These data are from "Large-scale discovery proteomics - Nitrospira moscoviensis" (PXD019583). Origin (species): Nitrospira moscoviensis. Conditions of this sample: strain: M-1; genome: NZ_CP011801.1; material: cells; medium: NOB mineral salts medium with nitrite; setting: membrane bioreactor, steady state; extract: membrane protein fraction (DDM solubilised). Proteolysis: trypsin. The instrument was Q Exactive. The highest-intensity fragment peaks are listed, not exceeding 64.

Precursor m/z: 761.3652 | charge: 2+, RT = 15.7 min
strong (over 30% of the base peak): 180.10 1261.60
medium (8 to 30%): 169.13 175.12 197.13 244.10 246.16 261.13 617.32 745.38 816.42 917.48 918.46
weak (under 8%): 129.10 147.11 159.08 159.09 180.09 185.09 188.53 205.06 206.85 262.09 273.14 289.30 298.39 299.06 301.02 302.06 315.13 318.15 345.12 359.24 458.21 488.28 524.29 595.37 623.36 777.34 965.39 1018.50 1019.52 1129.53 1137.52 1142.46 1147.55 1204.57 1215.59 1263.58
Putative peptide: LM[Oxidation]GGT[Formyl]TTAQEEIAR (weak); or LM[Oxidation]GGTT[Formyl]TAQEEIAR (very weak)
Too few site-determining ions to place the modification firmly.
From protein: OmpA-like domain-containing protein (NITMOv2_2507, A0A0K2GD97)
Ion assignments under the best match: 175.12 = y1; 197.13 = b2-CH4SO; 205.06 = int(M[Oxidation]G); 246.16 = y2; 261.13 = b2; 262.09 = int(M[Oxidation]GG); 318.15 = b3; 359.24 = y3; 488.28 = y4; 617.32 = y5; 745.38 = y6; 777.34 = b8; 816.42 = y7; 917.48 = y8; 1018.50 = y9; 1129.53 = y10-H2O; 1147.55 = y10; 1204.57 = y11; 1261.60 = y12